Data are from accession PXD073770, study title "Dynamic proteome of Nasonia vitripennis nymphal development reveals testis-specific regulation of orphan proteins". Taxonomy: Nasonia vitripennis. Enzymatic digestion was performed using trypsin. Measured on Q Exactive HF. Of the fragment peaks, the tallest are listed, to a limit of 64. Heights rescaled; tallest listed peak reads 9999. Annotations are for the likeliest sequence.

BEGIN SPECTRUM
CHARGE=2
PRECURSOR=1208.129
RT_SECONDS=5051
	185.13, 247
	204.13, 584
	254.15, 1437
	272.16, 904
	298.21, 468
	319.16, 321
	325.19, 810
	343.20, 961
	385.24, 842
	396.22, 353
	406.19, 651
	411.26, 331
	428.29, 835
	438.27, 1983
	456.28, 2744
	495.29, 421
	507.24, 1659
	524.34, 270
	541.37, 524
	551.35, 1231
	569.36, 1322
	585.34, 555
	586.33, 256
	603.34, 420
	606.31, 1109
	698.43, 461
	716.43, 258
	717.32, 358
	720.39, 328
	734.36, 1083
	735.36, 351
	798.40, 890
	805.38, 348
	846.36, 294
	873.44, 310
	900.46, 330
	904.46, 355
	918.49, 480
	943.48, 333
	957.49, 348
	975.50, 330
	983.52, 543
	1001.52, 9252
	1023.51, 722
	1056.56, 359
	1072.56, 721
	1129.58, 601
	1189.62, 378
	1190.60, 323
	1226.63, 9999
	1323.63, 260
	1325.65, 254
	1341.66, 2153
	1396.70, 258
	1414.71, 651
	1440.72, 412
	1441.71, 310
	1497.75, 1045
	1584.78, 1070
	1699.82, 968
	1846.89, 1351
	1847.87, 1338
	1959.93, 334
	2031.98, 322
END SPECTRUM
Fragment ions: y2 +GK at 204.13, y3 +D at 319.16, y4 +S at 406.19, y5 +T at 507.24, y6 +V at 606.31, y7 +Q at 734.36, y9 +GL at 904.46, y10 +P at 1001.52, y11 +A at 1072.56, y12 +G at 1129.58, y13 +P at 1226.63, y14 +D at 1341.66, y15 +V at 1440.72, y16 +G at 1497.75, y17 +S at 1584.78, y18 +D at 1699.82, y19 +F at 1846.89, y20 +I at 1959.93, b3 +GTI at 272.16, b4 +I at 385.24, b5 +A at 456.28, b6 +I at 569.36, b7 +F at 716.43, b9 +DS at 918.49, b10 +G at 975.50, b12 +VD at 1189.62, b15 +PGA at 1414.71, y10-H2O at 983.52, y14-H2O at 1323.63, b3-H2O at 254.15, b5-H2O at 438.27, b6-H2O at 551.35, b7-H2O at 698.43, b10-H2O at 957.49, b11-H2O at 1056.56, b14-H2O at 1325.65, b15-H2O at 1396.70, a5 at 428.29, a6 at 541.37, internal IA at 185.13, internal IIA at 298.21, internal PGLQ at 396.22, internal PGLQV at 495.29
Best candidate: GTIIAIFDSGVDPGAPGLQVTSDGK (almost certain)
Monoisotopic mass: 2414.2329 Da
Matched intensity: 84%
Protein: Tripeptidyl-peptidase 2 (100122357, A0A7M7IQV3)
Organism: Nasonia vitripennis
Precursor neutral mass: 2414.243 Da
Order taken from the database: G1-I3, G17-L18, G24-K25